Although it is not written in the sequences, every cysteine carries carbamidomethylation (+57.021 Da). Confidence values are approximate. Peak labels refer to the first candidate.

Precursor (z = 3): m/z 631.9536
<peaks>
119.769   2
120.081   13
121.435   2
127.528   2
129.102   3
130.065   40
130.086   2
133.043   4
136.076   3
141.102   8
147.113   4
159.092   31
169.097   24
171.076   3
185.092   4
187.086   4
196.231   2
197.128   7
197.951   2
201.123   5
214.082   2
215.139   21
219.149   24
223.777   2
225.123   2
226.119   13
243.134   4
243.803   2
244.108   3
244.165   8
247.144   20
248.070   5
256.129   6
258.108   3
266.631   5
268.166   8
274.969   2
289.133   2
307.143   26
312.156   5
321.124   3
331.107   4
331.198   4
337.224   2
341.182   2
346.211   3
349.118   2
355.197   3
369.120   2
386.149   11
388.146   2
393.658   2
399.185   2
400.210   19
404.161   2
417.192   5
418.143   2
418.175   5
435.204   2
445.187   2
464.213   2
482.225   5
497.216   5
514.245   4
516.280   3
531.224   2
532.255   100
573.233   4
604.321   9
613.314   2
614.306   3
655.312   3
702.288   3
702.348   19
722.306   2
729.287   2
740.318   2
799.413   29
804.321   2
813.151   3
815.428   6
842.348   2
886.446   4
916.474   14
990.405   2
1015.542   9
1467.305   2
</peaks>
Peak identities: 129.10 = y1-H2O, 130.09 = y1-NH3, 133.04 = Imm-C(cam), 141.10 = int PA-CO, 147.11 = y1, 159.09 = Imm-W, 169.10 = int PA, 185.09 = int SP, 197.13 = int VP, 201.12 = int LS, 215.14 = a2, 225.12 = b2-H2O, 226.12 = int PQ, 243.13 = b2, 244.11 = int GW, 248.07 = int SC, 256.13 = int SPA, 266.63 = y4 2+, 268.17 = int PAV, 289.13 = y2-H2O, 307.14 = y2, 312.16 = b3-H2O, 331.11 = int SCT-H2O, 349.12 = int SCT, 355.20 = int SPAV, 386.15 = int PQC, 400.21 = y7 2+, 417.19 = y3-H2O, 418.18 = y3-NH3, 435.20 = y3, 514.25 = y4-H2O, 532.26 = y4, 573.23 = b5-H2O, 799.41 = y7, 804.32 = b8-H2O, 886.45 = y8, 990.41 = b9-H2O
Plausible peptides:
  ELSCTSSGWSPAVPQCK 0.99
Modifications: only the fixed ones; Chemical formula: C79H124N22O28S2; Theoretical neutral mass: 1892.8397 Da; Precursor error: -0.4 ppm; Intensity explained: 60%; Observed mass: 1892.839 Da; Residues the ladder does not order: E1-L2, S3-W9, P11-V13

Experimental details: Protein cleavage by trypsin. The spectra were recorded on Q Exactive.